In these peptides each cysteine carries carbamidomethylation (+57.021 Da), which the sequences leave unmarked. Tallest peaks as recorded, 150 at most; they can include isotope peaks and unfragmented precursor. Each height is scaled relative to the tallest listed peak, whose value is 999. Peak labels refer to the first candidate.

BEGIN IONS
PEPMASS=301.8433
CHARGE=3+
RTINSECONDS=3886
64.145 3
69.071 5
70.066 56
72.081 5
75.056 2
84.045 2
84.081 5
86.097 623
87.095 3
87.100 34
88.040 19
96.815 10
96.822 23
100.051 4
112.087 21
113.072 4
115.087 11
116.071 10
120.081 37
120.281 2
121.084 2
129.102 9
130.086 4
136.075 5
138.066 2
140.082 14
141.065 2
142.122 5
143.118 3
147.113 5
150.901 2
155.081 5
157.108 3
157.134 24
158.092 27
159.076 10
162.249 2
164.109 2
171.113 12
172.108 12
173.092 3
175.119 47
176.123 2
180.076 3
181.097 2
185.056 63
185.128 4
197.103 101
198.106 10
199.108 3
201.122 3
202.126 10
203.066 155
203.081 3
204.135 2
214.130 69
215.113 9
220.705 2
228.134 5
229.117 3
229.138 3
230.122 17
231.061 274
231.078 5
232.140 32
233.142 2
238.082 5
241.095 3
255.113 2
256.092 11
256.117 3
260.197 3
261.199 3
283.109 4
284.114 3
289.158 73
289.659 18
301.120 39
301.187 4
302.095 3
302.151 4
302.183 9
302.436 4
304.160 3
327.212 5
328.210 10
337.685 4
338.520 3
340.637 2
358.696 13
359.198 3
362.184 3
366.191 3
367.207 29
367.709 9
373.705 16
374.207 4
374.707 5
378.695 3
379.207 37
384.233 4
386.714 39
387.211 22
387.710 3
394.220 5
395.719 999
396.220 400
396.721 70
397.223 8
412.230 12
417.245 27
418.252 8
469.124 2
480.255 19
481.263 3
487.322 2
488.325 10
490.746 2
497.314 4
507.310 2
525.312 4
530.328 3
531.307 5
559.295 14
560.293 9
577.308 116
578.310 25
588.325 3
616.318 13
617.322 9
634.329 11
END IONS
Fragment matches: y1 = 175.119; y2 = 232.140; y3 = 379.207; y4 = 480.255; y5 = 577.308; y5(2+) = 289.158; y6(2+) = 367.207; y7(2+) = 395.719; b2 = 171.113; b3 = 327.212; b3(2+) = 164.109; b5 = 525.312; y1-18 = 157.108; y1-17 = 158.092; y2-18 = 214.130; y2-17 = 215.113; y3-17 = 362.184; y5-18 = 559.295; y6-17(2+) = 358.696; y7-18(2+) = 386.714; a2 = 143.118; int(PT-18) = 181.097; int(PT) = 199.108; int(GRPT) = 412.230; P immonium = 70.066; L/I immonium = 86.097; R-17 immonium = 112.087; F immonium = 120.081; L/I immonium isotope = 87.100; F immonium isotope = 121.084; y1 isotope = 176.123; y2 isotope = 233.142; y5(2+) isotope = 289.659; y6-17(2+) isotope = 359.198; y6(2+) isotope = 367.709; y7(2+) isotope = 396.220; y7(2+) 2nd isotope = 396.721; y7(2+) 3rd isotope = 397.223; y4 isotope = 481.263; y5-18 isotope = 560.293; y5 isotope = 578.310
Putative IDs:
1) LGRPTFGR, 0.99
Modified residues: none | Calculated monoisotopic mass: 902.5086 Da | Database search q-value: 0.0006 | Neutral mass: 902.508 Da | Peptide ends: one end was not made by the enzyme | Order taken from the database: none

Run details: The sample: organism: Synechococcus; treatment: uninfected. Digestion protease: trypsin. Measured on Q Exactive (HCD).